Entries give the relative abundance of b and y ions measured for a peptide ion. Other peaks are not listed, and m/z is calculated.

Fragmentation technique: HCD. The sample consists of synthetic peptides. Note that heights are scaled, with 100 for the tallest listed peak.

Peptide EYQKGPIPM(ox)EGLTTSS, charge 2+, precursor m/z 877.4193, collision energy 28
106.050 1 y1
193.082 22 y2
293.113 5 b2
294.130 10 y3
395.177 9 y4
421.172 18 b3
549.267 6 b4
595.282 2 b10²⁺
606.288 10 b5
623.792 6 b11²⁺
680.334 2 b12²⁺
694.325 5 y7
703.341 3 b6
730.858 2 b13²⁺
731.366 6 y14²⁺
781.382 12 b14²⁺
816.425 81 b7
913.478 2 b8
938.414 100 y9
1060.513 4 b9
1148.550 3 y11
1189.556 5 b10
1205.572 9 y12
1246.577 5 b11
1333.667 6 y13
1359.661 11 b12
1460.709 4 b13
1461.725 6 y14

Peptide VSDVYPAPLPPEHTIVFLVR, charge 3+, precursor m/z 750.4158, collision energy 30
175.119 3 y1
187.108 7 b2
302.135 32 b3
401.203 10 b4
534.340 2 y4
557.324 1 y9²⁺
564.266 4 b5
605.851 5 y10²⁺
633.408 2 y5
654.377 100 y11²⁺
710.919 2 y12²⁺
746.492 2 y6
759.446 17 y13²⁺
794.964 7 y14²⁺
843.490 25 y15²⁺
847.540 3 y7
925.022 12 y16²⁺
1032.070 1 y18²⁺
1113.641 1 y9
1210.694 7 y10
1307.747 30 y11
1420.831 1 y12
1517.884 2 y13

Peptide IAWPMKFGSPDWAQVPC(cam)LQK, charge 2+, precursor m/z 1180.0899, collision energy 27
388.255 6 y3
468.261 5 b4
548.286 4 y4
645.339 100 y5
744.407 8 y6
872.466 8 y7
874.464 15 b7
880.943 5 y15²⁺
931.486 7 b8
943.503 7 y8
986.466 5 b17²⁺
994.990 71 y17²⁺
1018.518 10 b9
1088.029 23 y18²⁺
1123.548 4 y19²⁺
1129.582 9 y9
1230.598 10 b11
1341.662 20 y11
1416.677 3 b12
1428.694 4 y12
1485.715 18 y13
1487.714 9 b13
1615.773 6 b14
1632.784 11 y14
1714.841 24 b15

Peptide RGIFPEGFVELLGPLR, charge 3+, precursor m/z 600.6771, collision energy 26
175.119 3 y1
193.132 1 y3²⁺
278.184 1 y5²⁺
327.214 1 b3
334.726 2 y6²⁺
350.692 2 b6²⁺
379.203 5 b7²⁺
385.256 18 y3
442.277 100 y4
448.782 1 y8²⁺
452.737 11 b8²⁺
474.282 10 b4
502.272 18 b9²⁺
555.361 45 y5
566.793 30 b10²⁺
623.335 9 b11²⁺
663.874 1 y12²⁺
668.445 21 y6
679.877 3 b12²⁺
700.378 6 b6
708.388 1 b13²⁺
757.399 21 b7
797.488 30 y7
896.556 9 y8
904.468 43 b8
1003.536 13 b9
1100.646 2 y10
1132.579 36 b10
1245.663 14 b11

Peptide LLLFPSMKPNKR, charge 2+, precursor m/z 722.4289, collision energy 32
175.119 25 y1
227.175 77 b2
340.259 37 b3
479.269 49 y8²⁺
514.304 16 b9²⁺
514.310 16 y4
552.803 30 y9²⁺
642.405 4 y5
665.887 4 y11²⁺
860.477 12 y7
957.530 100 y8
1104.598 21 y9
1217.682 10 y10

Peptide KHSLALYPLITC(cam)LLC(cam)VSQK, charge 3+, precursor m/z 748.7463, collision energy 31
147.113 20 y1
266.161 7 b2
275.171 11 y2
362.203 65 y3
407.235 6 b7²⁺
455.761 64 b8²⁺
461.272 31 y4
466.277 5 b4
504.254 11 y8²⁺
512.303 47 b9²⁺
537.314 9 b5
554.778 7 y9²⁺
568.845 27 b10²⁺
619.369 20 b11²⁺
621.302 87 y5
650.398 32 b6
699.384 13 b12²⁺
716.389 17 y12²⁺
734.387 97 y6
755.926 12 b13²⁺
797.920 4 y13²⁺
812.468 9 b14²⁺
813.462 91 b7
847.471 58 y7
892.484 4 b15²⁺
910.515 5 b8
1007.501 62 y8
1023.599 79 b9
1108.549 100 y9
1136.683 24 b10
1221.633 29 y10
1237.730 5 b11
1334.717 6 y11
1397.761 4 b12
1431.770 7 y12

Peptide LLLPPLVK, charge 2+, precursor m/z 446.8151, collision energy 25
147.113 4 y1
227.175 80 b2
333.731 13 y6²⁺
340.259 3 b3
456.318 6 y4
553.371 100 y5
666.455 97 y6
779.539 13 y7

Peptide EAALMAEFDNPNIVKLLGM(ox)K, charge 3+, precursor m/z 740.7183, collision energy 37
147.113 17 y1
201.087 100 b2
272.124 95 b3
294.148 10 y2
351.170 41 y3
385.208 16 b4
464.254 23 y4
516.249 5 b5
564.844 20 y10²⁺
577.338 23 y5
621.866 9 y11²⁺
679.379 3 y12²⁺
705.433 21 y6
752.913 5 y13²⁺
804.501 19 y7
817.435 3 y14²⁺
852.953 4 y15²⁺
917.585 6 y8
1031.628 7 y9
1128.681 23 y10
1242.724 4 y11
1357.751 5 y12

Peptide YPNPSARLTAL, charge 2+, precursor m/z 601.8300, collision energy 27
132.102 7 y1
203.139 7 y2
261.123 24 b2
304.187 1 y3
375.166 22 b3
414.751 17 y8²⁺
450.240 1 b8²⁺
471.772 16 y9²⁺
472.219 1 b4
500.764 9 b9²⁺
520.298 82 y10²⁺
536.283 16 b10²⁺
644.409 5 y6
731.441 9 y7
786.389 1 b7
828.494 100 y8
899.473 2 b8
942.537 48 y9
1000.521 3 b9
1039.589 6 y10
1071.558 3 b10

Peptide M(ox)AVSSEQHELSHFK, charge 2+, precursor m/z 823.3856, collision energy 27
219.080 48 b2
294.181 39 y2
318.148 71 b3
431.240 36 y3
664.815 47 y11²⁺
714.349 77 y12²⁺
897.458 40 y7
1154.559 33 y9
1215.531 27 b11
1241.591 42 y10
1328.623 100 y11
1427.691 28 y12